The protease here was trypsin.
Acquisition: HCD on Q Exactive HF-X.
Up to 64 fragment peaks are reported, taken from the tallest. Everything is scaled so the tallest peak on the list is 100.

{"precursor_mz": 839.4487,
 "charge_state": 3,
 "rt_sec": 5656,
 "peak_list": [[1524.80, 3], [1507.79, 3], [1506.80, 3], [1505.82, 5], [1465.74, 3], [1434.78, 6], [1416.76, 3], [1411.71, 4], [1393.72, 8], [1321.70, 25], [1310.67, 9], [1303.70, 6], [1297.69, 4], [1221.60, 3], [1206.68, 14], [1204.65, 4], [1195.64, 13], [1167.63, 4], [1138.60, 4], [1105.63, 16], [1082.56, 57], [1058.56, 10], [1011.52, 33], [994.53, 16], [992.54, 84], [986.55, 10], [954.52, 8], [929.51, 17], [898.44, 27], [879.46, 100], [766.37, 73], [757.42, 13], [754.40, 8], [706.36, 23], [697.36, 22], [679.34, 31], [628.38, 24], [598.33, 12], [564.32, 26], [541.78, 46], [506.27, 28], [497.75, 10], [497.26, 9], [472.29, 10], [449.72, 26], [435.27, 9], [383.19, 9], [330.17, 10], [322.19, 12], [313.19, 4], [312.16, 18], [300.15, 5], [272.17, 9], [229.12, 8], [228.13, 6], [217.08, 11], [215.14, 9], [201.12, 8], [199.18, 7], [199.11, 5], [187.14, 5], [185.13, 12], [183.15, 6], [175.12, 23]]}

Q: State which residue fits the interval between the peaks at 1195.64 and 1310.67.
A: A gap of 115.03 fits aspartate (D), residue mass 115.03.

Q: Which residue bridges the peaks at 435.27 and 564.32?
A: Peak-to-peak difference 129.05; matches glutamate (E), residue mass 129.04.

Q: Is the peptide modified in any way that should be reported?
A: No, none to report.

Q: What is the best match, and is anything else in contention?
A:
1. QVERANEALAIDTLLISDELFR - high, 99%

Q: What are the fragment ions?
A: 175.12 y1, 185.13 internal AL, 187.14 internal TL-28, 201.12 internal IS, 215.14 internal TL, 217.08 internal DT, 228.13 b2, 229.12 internal VE, 312.16 internal IDT-18, 322.19 y2, 330.17 internal IDT, 435.27 y3, 449.72 b8(2+), 497.26 b9-18(2+), 497.75 b9-17(2+), 506.27 b9(2+), 541.78 b10(2+), 564.32 y4, 598.33 b11(2+), 679.34 y5, 697.36 b13-18(2+), 706.36 b13(2+), 766.37 y6, 879.46 y7, 898.44 b8, 992.54 y8, 1011.52 b9, 1082.56 b10, 1105.63 y9, 1195.64 b11, 1206.68 y10, 1303.70 y11-18, 1310.67 b12, 1321.70 y11, 1393.72 b13-18, 1411.71 b13, 1434.78 y12, 1505.82 y13, 1506.80 b14-18, 1507.79 b14-17, 1524.80 b14

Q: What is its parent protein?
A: Protein pelota homolog (Pelo, Q80X73), residues 298 to 319.

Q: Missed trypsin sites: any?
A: missed=1; after R4.